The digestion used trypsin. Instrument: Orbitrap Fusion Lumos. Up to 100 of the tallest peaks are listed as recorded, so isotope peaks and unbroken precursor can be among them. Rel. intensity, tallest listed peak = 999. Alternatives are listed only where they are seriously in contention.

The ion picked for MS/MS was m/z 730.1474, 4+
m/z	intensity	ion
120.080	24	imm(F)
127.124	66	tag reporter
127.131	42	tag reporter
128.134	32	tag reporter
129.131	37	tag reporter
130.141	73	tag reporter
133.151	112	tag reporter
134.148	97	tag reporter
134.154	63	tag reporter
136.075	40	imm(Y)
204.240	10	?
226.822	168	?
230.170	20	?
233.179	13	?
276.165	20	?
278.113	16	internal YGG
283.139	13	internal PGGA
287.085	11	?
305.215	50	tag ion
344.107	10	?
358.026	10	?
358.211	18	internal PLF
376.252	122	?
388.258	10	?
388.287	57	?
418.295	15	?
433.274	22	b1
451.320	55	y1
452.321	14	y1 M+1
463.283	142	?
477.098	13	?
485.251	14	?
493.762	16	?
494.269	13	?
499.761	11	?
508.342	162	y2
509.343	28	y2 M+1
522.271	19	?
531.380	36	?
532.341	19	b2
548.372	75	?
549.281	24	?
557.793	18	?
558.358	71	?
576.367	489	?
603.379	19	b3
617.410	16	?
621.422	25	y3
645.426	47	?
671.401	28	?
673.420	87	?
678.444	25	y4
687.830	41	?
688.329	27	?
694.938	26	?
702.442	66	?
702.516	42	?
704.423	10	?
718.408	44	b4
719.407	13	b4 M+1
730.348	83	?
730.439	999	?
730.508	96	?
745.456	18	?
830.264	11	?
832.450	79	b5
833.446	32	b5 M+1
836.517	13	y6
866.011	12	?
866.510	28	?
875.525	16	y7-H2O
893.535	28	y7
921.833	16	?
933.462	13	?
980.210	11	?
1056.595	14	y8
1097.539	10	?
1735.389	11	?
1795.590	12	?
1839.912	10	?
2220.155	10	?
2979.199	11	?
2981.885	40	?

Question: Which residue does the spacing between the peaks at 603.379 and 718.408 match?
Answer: A gap of 115.029 fits aspartate (D), residue mass 115.027.

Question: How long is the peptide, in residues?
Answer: 23 residues long.

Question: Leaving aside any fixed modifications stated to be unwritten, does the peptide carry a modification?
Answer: Yes, the following: a TMTpro tag on the N-terminus and a TMTpro tag on K23.

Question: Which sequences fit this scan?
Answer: [+304.2071]-QVADNPGGAYNPLFLYGGTGLGK[+304.2071]
Estimated probability: 0.99

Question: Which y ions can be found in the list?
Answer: y1, y2, y3, y4, y6, y7 and y8.

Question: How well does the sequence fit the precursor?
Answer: Calculated m/z: 730.1480; error: -0.9 ppm.